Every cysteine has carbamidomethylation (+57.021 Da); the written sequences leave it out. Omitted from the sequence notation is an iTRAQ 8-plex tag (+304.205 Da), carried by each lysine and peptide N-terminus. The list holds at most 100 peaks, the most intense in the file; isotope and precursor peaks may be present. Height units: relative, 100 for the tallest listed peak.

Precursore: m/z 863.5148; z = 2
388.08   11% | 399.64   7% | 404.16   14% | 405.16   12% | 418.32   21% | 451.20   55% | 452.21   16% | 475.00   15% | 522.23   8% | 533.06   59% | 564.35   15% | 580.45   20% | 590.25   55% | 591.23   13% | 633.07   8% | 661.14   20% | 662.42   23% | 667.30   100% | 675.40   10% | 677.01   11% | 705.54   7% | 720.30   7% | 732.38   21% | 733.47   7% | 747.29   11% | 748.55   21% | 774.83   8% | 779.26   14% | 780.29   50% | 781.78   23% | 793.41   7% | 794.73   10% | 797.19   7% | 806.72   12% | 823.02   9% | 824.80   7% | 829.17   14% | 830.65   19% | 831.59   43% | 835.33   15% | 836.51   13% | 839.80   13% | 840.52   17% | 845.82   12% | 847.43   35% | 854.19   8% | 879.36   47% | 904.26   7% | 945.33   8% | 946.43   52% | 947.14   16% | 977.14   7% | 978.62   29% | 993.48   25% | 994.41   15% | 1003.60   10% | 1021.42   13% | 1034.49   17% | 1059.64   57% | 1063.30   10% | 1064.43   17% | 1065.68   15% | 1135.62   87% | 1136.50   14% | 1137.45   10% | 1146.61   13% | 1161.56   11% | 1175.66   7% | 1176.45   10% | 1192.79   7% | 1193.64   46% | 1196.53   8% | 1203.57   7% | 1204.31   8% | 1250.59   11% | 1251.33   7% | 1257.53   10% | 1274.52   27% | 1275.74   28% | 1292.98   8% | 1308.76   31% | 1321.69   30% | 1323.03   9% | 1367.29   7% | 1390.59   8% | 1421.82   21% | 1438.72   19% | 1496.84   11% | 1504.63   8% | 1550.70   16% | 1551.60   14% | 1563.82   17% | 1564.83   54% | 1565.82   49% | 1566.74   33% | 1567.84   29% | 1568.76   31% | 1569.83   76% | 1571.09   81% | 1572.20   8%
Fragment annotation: y1 +K = 451.20, y2 +E = 580.45, y3 +S = 667.30, y4 +I = 780.29, y5 +V = 879.36, y6 +V = 978.62, y7 +S = 1065.68, y8 +Q = 1193.64, y9 +D = 1308.76, b1 +I = 418.32, b3 +DQ = 661.14, b4 +S = 748.55, b5 +V = 847.43, b6 +V = 946.43, b7 +I = 1059.64, b8 +S = 1146.61, b9 +E = 1275.74, y8-H2O = 1175.66, b9-H2O = 1257.53, a4 = 720.30, b2 or y7^2 = 533.06, y1 iso1 = 452.21
Top hit: IDQSVVISEK
Match confidence: 0.99
PTMs: only the fixed ones | Calculated monoisotopic mass: 1725.0134 Da | Source protein: ATP-dependent RNA helicase MSS116, mitochondrial (MSS116, P15424) | Protein's organism: Saccharomyces cerevisiae

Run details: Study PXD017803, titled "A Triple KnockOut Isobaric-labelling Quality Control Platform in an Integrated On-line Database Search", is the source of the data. Source organism: Saccharomyces cerevisiae. enzyme=trypsin. These are CID spectra. Fragment masses are of low resolution, good to about 0.5 m/z.